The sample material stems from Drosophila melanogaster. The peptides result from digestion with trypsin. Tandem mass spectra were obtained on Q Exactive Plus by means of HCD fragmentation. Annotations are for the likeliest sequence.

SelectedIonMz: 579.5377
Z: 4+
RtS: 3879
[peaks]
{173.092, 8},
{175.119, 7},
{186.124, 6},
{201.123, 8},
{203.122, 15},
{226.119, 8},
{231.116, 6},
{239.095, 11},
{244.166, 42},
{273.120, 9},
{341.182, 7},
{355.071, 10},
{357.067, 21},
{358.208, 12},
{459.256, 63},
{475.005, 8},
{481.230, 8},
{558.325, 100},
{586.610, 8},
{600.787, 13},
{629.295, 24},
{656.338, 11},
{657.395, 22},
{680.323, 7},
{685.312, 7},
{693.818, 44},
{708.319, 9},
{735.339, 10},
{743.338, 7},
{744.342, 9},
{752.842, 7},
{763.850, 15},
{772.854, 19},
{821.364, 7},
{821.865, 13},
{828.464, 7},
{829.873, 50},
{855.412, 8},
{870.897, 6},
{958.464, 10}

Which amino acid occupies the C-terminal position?
K, lysine.

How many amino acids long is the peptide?
Residue count: 22.

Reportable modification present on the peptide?
No reportable modification.

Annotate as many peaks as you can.
y2 = 244.166, y3 = 358.208, y4 = 459.256, y5 = 558.325, y6 = 657.395, y8 = 828.464, b2 = 173.092, b6 = 708.319, b8 = 958.464, b11²⁺ = 600.787, b12²⁺ = 629.295, b13²⁺ = 693.818, b14²⁺ = 744.342, b15²⁺ = 772.854, b16²⁺ = 829.873, b17³⁺ = 586.610, y3-NH3 = 341.182, b13-NH3²⁺ = 685.312, b14-H2O²⁺ = 735.339, b15-H2O²⁺ = 763.850, b16-NH3²⁺ = 821.364, b17-NH3²⁺ = 870.897, a6 = 680.323, int. VT = 201.123, int. TGN = 273.120, b16-NH3²⁺+i = 821.865

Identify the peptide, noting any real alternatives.
1) ATYKEDIHGGQGETGNVVTNPK | 0.99

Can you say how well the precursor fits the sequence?
+1.2 ppm, based on a calculated m/z of 579.5370.

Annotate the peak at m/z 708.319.
At m/z 708.319 the ion is b6, which denotes the first 6 residues (ATYKED), charge 1+.